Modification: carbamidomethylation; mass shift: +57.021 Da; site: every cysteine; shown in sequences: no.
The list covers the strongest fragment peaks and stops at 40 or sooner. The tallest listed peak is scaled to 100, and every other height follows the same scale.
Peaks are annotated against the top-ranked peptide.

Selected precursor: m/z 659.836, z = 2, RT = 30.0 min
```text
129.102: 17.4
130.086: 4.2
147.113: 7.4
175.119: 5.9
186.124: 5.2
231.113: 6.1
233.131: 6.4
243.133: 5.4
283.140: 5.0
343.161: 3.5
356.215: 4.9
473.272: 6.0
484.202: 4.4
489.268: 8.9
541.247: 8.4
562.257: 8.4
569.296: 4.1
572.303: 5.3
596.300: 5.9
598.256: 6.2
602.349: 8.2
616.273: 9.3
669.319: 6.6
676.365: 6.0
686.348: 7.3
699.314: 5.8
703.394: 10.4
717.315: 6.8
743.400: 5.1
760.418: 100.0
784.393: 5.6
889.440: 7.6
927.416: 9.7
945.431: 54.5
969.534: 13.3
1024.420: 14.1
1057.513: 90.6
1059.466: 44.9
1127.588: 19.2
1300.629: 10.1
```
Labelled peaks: 147.113 is y1, 489.268 is y4, 602.349 is y5, 703.394 is y6, 760.418 is y7, 473.272 is y9^2, 616.273 is b6, 717.315 is b7, 945.431 is b9, 1059.466 is b10, 129.102 is y1-18, 130.086 is y1-17, 743.400 is y7-17, 541.247 is b5-18, 598.256 is b6-18, 699.314 is b7-18, 927.416 is b9-18, 231.113 is a2, 186.124 is internal GK, 343.161 is internal LDN
Hits:
  [-17.0265]-QFDGKGTLDNIK: secure, 99%
Formula: C58H91N15O20; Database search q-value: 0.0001; From protein: Uncharacterized protein (CHLRE_09g396213v5, A8J0E4); Protein positions: 178-189; Species: Chlamydomonas reinhardtii; Precursor neutral mass: 1317.657 Da

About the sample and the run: Species of origin: Chlamydomonas reinhardtii. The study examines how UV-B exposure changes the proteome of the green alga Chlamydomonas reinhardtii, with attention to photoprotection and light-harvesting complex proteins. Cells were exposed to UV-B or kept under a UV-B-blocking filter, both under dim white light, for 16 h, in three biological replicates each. Sample conditions: material: cells, membrane-enriched pellet; treatment: control (UV-B blocked); time: 16 h; medium: High Salt Medium. Digestion was done with trypsin. Tandem mass spectra were obtained on Q Exactive HF.